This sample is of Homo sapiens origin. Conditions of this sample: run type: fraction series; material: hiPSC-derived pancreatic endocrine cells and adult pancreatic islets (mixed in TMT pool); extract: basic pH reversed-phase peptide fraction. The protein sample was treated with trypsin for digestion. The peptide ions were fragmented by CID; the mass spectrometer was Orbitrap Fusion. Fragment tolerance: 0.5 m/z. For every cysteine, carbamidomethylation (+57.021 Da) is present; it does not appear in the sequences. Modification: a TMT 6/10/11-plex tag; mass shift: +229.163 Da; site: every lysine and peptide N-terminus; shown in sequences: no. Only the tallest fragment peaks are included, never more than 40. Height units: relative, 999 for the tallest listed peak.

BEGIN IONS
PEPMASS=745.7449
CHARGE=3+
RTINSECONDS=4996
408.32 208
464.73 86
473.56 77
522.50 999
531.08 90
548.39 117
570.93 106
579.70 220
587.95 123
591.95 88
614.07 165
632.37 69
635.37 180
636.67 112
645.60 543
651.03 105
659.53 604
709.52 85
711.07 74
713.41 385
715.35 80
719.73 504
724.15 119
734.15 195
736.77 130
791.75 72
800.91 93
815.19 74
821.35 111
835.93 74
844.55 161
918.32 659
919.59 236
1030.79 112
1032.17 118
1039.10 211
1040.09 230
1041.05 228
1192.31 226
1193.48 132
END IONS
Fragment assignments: 408.32 = b3²⁺; 464.73 = b4²⁺; 522.50 = b5²⁺; 548.39 = y4; 635.37 = y5; 659.53 = b7²⁺; 711.07 = y12²⁺; 734.15 = y6; 791.75 = b10-H2O²⁺; 800.91 = b10²⁺; 815.19 = b3; 821.35 = y7; 844.55 = b11²⁺; 918.32 = y8; 1030.79 = b14²⁺; 1192.31 = y10; 1193.48 = y10 M+1
Hits:
1. KVELDNCPSVSPYLR (very strong)
Modifications: only the fixed ones
Chemical formula: C93[13C]8H165N23[15N]2O29S
Precursor mass error: -0.3 ppm
Intensity explained: 50%
Bonds covered: 9 of 14
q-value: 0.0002
Source protein: Beta-1,4-galactosyltransferase 4 (B4GALT4, O60513)
Location: 71-85
Observed mass: 2234.213 Da